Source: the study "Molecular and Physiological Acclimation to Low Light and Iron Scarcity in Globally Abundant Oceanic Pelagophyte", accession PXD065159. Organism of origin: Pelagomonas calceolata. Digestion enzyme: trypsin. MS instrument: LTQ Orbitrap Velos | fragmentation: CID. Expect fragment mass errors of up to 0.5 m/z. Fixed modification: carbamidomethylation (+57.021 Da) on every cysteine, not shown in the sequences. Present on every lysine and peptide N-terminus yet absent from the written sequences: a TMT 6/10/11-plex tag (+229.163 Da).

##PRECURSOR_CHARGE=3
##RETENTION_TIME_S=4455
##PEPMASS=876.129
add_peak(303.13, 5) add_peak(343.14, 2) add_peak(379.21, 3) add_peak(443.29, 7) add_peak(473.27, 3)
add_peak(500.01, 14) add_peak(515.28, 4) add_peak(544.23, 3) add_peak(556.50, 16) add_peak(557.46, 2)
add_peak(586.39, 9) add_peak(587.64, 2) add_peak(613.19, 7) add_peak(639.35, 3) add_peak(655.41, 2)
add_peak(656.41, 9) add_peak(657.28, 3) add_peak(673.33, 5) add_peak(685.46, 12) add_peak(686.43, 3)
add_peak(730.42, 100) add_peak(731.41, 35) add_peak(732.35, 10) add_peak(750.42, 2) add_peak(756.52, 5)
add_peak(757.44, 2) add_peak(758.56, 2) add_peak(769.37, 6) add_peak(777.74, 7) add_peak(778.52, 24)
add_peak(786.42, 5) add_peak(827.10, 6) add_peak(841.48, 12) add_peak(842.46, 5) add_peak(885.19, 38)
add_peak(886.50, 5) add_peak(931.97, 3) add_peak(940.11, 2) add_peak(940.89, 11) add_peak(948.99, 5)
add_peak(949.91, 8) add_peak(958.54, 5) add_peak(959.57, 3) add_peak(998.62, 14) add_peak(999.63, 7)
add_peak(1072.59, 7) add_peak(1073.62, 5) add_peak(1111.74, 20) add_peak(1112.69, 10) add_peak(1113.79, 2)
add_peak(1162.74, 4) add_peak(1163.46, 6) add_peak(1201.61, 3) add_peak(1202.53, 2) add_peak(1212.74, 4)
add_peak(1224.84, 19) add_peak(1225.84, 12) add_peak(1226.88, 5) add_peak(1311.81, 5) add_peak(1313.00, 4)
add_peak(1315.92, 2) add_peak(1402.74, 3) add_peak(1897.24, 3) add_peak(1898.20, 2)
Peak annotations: y3 303.13 | y5 473.27 | b8++ 500.01 | b3 515.28 | b9++ 556.50 | b4 586.39 | b11++ 656.41 | b5 685.46 | b5 isotope 686.43 | y7 730.42 | y7 isotope 731.41 | b6 756.52 | b6 isotope 757.44 | y8-H2O 841.48 | b16-H2O++ 940.11 | b16++ 948.99 | y9 958.54 | y9 isotope 959.57 | b8 998.62 | b8 isotope 999.63 | y10 1072.59 | y10 isotope 1073.62 | b9 1111.74 | b9 isotope 1112.69 | b20++ 1162.74 | y11 1201.61 | y11 isotope 1202.53 | b10 1224.84 | b10 isotope 1225.84 | b11 1311.81 | b11 isotope 1313.00 | y13 1402.74
Top hit: DAVAVAELLLSNENVEPCGLGAR [0.99]
Elemental formula: C109[13C]4H189N30[15N]O38S | Matched intensity: 65% | Bonds covered: 14 of 22 | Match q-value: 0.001 | Order not shown by the fragments: D1-V3, E7-L8, V15-E16, P17-C18, G19-L20, G21-R23